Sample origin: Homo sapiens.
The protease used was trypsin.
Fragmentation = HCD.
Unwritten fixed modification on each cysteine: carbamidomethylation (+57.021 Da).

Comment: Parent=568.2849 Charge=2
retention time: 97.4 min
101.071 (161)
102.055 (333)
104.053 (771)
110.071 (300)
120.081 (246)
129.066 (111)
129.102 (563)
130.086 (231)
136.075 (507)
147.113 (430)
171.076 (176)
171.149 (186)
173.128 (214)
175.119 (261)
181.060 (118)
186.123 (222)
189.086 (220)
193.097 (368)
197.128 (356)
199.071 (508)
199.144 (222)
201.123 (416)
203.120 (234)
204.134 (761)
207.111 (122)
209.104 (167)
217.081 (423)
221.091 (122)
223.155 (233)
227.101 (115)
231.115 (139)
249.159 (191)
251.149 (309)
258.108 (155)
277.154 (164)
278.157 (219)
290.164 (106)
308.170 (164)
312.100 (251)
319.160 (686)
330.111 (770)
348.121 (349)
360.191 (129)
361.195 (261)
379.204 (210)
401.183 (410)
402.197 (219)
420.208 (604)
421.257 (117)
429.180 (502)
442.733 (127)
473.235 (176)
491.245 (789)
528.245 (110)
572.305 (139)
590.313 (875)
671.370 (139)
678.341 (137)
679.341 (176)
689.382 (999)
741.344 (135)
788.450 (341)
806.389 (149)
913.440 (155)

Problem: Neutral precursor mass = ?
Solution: Neutral mass: 1134.555 Da; formula: (m/z − 1.00728) × 2.

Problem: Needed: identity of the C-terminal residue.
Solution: Lysine (K)

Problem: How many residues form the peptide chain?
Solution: Number of residues: 11.

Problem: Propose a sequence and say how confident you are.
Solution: ESMVVVATN[Deamidated]GK
Certainty: 0.99
Also possible: n/a

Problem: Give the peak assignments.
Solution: a1 102.055, immonium M 104.053, y1-H2O 129.102, y1-NH3 130.086, y1 147.113, internal-VV-CO 171.149, y2-H2O 186.123, a2 189.086, b2-H2O 199.071, internal-VV 199.144, internal-MV-CO 203.120, y2 204.134, b2 217.081, internal-MV 231.115, y3 319.160, b3-H2O 330.111, b3 348.121, y4-H2O 402.197, y4 420.208, b4-H2O 429.180, y5-H2O 473.235, y5 491.245, b5-H2O 528.245, y6-H2O 572.305, y6 590.313, y7-H2O 671.370, y7 689.382, y8 788.450

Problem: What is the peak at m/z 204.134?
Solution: The peak at m/z 204.134 is assigned to y2, which represents the last 2 residues (GK), charge 1+.